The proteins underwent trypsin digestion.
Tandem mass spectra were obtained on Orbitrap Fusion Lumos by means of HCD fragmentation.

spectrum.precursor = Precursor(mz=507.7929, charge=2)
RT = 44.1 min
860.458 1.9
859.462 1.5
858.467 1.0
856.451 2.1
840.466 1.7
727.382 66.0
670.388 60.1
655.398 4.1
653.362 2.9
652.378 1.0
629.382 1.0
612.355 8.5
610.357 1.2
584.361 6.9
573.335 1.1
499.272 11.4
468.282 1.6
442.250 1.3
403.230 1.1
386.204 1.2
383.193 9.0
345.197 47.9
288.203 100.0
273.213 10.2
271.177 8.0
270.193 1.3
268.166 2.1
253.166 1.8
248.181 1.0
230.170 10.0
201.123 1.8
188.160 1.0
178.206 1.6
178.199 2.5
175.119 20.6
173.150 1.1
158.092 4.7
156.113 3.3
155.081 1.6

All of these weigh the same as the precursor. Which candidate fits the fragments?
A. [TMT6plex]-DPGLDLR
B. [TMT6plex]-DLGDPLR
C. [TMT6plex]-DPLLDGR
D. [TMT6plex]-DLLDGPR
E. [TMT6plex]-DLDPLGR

A; [TMT6plex]-DPGLDLR. Ion matches (b and y): 11 for A, 6 for B, 6 for C, 4 for D and 4 for E.

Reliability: confident, 99%
Fragment matches: 155.08 is int. PG | 158.09 is y1-NH3 | 175.12 is y1 | 230.17 is intact tag | 268.17 is int. PGL | 270.19 is y2-H2O | 271.18 is y2-NH3 | 288.20 is y2 | 345.20 is b1 | 383.19 is int. PGLD | 386.20 is y3-NH3 | 403.23 is y3 | 442.25 is b2 | 499.27 is b3 | 573.34 is y5 | 584.36 is a4 | 612.36 is b4 | 652.38 is y6-H2O | 653.36 is y6-NH3 | 670.39 is y6 | 727.38 is b5 | 840.47 is b6